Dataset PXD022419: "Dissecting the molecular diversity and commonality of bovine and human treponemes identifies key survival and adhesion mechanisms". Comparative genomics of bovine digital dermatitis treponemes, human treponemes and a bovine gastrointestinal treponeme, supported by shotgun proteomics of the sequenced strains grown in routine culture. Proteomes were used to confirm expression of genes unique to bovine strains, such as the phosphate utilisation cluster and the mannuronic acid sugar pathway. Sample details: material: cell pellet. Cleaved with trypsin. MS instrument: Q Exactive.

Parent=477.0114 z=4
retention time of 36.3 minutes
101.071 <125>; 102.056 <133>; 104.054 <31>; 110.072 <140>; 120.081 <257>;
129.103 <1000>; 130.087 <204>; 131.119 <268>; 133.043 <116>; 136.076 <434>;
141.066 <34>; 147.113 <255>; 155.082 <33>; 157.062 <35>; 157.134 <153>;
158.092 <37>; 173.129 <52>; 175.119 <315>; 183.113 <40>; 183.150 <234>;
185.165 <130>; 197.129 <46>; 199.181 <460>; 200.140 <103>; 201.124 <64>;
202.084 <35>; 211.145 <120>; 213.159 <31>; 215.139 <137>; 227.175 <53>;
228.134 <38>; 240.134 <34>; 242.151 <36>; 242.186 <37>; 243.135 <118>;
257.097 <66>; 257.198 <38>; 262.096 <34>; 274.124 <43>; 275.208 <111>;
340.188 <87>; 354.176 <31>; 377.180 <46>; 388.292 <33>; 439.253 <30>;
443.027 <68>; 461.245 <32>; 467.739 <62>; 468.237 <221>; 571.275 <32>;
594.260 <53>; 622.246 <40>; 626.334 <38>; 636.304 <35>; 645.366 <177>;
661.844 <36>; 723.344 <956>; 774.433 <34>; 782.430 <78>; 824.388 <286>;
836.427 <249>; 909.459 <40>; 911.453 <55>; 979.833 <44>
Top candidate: VLELQAPDKEHALQASR (prob. 0.90)
Modifications: none; Formula: C82H137N25O27; Theoretical neutral mass: 1904.0116 Da; Error: +2.6 ppm; Share of listed intensity explained: 16%; Cleavages seen: 8 of 16; Measured neutral mass: 1904.016 Da
Fragment matches: y1 (175.119), y6 (645.366), immonium H (110.072), immonium E (102.056), a2 (185.165), immonium Q (101.071), y7 (782.430), y8 (911.453), y11²⁺ (626.334), y1-NH3 (158.092), y12²⁺ (661.844), y4 (461.245), b2 (213.159)